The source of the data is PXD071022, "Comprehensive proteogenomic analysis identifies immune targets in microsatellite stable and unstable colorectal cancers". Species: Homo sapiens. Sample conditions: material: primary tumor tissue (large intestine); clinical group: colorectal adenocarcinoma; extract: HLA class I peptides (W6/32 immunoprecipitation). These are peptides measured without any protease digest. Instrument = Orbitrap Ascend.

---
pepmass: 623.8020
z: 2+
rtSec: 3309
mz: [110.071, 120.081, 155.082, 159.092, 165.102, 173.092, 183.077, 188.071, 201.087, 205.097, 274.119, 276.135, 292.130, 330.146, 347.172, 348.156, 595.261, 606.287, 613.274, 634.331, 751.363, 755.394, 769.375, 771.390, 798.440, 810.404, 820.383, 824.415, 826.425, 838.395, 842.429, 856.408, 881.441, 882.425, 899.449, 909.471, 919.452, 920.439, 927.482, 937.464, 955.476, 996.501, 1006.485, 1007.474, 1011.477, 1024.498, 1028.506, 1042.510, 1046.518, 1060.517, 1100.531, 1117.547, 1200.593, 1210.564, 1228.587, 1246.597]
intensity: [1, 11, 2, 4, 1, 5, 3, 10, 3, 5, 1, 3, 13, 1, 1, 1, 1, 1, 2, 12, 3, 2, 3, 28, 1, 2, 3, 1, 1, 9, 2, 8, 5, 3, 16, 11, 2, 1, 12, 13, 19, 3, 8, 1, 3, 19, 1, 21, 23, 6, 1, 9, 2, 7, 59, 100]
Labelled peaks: 205.097 y1; 292.130 y2; 634.331 y5; 771.390 y6; 899.449 y7; 1046.518 y8; 1117.547 y9; 201.087 b2; 348.156 b3; 613.274 b5; 769.375 b6; 856.408 b7; 955.476 b8; 1042.510 b9; 274.119 y2-H2O; 881.441 y7-H2O; 882.425 y7-NH3; 1028.506 y8-H2O; 1100.531 y9-NH3; 183.077 b2-H2O; 330.146 b3-H2O; 595.261 b5-H2O; 751.363 b6-H2O; 838.395 b7-H2O; 937.464 b8-H2O; 1024.498 b9-H2O; 173.092 a2; 927.482 a8; 1246.597 precursor; 276.135 internal-FQ; 347.172 internal-AFQ; 110.071 Imm-H; 120.081 Imm-F; 159.092 Imm-W
Ranking:
  EAFQHRSVSW	near certain, 99%
Modified residues: none
Chemical formula: C56H79N17O16
Calculated mass: 1245.5891 Da
Intensity explained: 73%
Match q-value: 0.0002
Protein: Signal transducer and activator of transcription 6 (STAT6, P42226)
Residues: 490-499